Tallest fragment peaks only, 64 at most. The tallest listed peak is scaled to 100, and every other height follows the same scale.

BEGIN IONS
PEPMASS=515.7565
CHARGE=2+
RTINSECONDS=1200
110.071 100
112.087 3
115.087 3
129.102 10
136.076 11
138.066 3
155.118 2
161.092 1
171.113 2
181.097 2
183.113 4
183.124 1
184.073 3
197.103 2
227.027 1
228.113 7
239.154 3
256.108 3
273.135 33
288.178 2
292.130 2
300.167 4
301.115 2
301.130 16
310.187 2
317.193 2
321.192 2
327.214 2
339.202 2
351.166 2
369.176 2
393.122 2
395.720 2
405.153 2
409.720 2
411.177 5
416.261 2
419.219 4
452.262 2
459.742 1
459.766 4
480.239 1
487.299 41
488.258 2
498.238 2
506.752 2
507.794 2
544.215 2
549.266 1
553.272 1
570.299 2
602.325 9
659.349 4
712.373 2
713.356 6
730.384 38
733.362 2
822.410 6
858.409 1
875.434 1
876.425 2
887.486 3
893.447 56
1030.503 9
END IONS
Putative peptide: HYQDGIRAA
Confidence: very high, 99%
Mods: none | Error: -0.7 ppm | Share of listed intensity explained: 77% | Cleavages seen: 6 of 8 | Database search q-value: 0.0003 | Taxon: Homo sapiens | Observed mass: 1029.498 Da | Residues the ladder does not order: G5-I6
Peak labels: 161.092 [y2]; 317.193 [y3]; 487.299 [y5]; 602.325 [y6]; 730.384 [y7]; 893.447 [y8]; 301.130 [b2]; 544.215 [b4]; 300.167 [y3-NH3]; 712.373 [y7-H2O]; 713.356 [y7-NH3]; 875.434 [y8-H2O]; 876.425 [y8-NH3]; 411.177 [b3-H2O]; 273.135 [a2]; 506.752 [precursor-H2O 2+]; 1030.503 [precursor]; 171.113 [internal GI]; 292.130 [internal YQ]; 301.115 [internal QDG]; 327.214 [internal GIR]; 110.071 [immonium H]; 112.087 [immonium R-NH3]; 136.076 [immonium Y]

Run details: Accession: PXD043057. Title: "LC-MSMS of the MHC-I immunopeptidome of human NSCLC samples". Species of origin: Homo sapiens. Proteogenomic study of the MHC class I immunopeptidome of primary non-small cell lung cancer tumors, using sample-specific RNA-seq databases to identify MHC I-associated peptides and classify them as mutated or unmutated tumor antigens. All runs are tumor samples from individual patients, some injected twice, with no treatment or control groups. Conditions of this sample: material: lung tumor tissue; clinical group: non-small cell lung carcinoma; extract: MHC class I immunoprecipitation (W6/32), eluted peptides. Protease treatment was omitted before the peptides were measured. The data come from orbitrap.